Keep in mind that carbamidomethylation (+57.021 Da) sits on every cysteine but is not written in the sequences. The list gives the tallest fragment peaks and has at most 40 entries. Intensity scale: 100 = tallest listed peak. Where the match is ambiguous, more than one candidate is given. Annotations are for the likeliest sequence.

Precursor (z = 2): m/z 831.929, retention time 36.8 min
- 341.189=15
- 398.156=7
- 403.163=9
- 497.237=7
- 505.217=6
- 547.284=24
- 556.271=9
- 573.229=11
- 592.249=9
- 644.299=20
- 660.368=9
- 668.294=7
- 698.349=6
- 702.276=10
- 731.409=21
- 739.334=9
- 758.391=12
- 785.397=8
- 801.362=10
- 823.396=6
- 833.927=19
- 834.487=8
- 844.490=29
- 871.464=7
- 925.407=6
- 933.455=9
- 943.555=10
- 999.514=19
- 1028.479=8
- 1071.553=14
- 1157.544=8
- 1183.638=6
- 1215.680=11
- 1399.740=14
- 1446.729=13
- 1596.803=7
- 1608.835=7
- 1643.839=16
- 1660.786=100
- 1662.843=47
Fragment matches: 547.284 (y5) | 660.368 (y6) | 731.409 (y7) | 844.490 (y8) | 943.555 (y9) | 1215.680 (y13) | 505.217 (b5) | 1446.729 (y15-17) | 702.276 (b8-18) | 801.362 (b9-18) | 1662.843 (precursor)
Best hit: AQM(+15.99)TGGGTVIALDLGSR
Reliability: 90%
Next best: none
PTMs: oxidation on M3 | Share of listed intensity explained: 33% | Bonds covered: 7 of 16 | Protein match: O-succinylhomoserine sulfhydrylase (metZ, A0A0H3C9I9) | Residues: 303-319 | Organism: Caulobacter vibrioides

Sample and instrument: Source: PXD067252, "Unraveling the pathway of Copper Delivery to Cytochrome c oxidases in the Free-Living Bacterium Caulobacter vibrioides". The origin of the sample is Caulobacter vibrioides NA1000. The sample: strain: NA1000; material: whole cells. The digestion used trypsin. These spectra were measured on timsTOF Pro.